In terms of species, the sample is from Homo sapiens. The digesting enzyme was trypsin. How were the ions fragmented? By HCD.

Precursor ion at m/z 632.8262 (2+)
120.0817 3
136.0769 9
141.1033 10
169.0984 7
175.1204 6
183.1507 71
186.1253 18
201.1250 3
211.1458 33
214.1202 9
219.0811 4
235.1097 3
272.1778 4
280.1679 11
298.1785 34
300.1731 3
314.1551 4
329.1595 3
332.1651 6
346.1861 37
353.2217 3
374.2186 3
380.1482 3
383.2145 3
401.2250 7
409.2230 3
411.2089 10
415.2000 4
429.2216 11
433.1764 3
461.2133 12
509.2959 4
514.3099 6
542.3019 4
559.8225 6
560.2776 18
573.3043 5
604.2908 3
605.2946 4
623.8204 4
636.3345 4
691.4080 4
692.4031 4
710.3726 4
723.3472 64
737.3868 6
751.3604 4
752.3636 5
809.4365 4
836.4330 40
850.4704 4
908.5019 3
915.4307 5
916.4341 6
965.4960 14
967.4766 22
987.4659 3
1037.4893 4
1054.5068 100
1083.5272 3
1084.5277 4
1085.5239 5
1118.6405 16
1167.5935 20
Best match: PLSMLYVDNGR - 99%
Modified residues: none | Elemental formula: C55H89N15O17S | Explained intensity: 73% | Protein's organism: Homo sapiens | Stretches of unproven order: N9-G10
Fragment annotation:
120.0817 3 unknown
136.0769 9 Y immonium
141.1033 10 unknown
169.0984 7 unknown
175.1204 6 y1
183.1507 71 a2
186.1253 18 unknown
201.1250 3 int(LS)
211.1458 33 b2
214.1202 9 unknown
219.0811 4 int(SM)
235.1097 3 unknown
272.1778 4 unknown
280.1679 11 b3-H2O
298.1785 34 b3
300.1731 3 unknown
314.1551 4 int(LSM-H2O)
329.1595 3 y3-NH3
332.1651 6 int(LSM)
346.1861 37 y3
353.2217 3 unknown
374.2186 3 unknown
380.1482 3 unknown
383.2145 3 unknown
401.2250 7 a4
409.2230 3 unknown
411.2089 10 b4-H2O
415.2000 4 unknown
429.2216 11 b4
433.1764 3 unknown
461.2133 12 y4
509.2959 4 unknown
514.3099 6 a5
542.3019 4 b5
559.8225 6 unknown
560.2776 18 y5
573.3043 5 unknown
604.2908 3 unknown
605.2946 4 unknown
623.8204 4 precursor-H2O²⁺
636.3345 4 unknown
691.4080 4 unknown
692.4031 4 unknown
710.3726 4 unknown
723.3472 64 y6
737.3868 6 unknown
751.3604 4 unknown
752.3636 5 unknown
809.4365 4 unknown
836.4330 40 y7
850.4704 4 unknown
908.5019 3 unknown
915.4307 5 unknown
916.4341 6 unknown
965.4960 14 unknown
967.4766 22 y8
987.4659 3 unknown
1037.4893 4 y9-NH3
1054.5068 100 y9
1083.5272 3 unknown
1084.5277 4 unknown
1085.5239 5 unknown
1118.6405 16 unknown
1167.5935 20 y10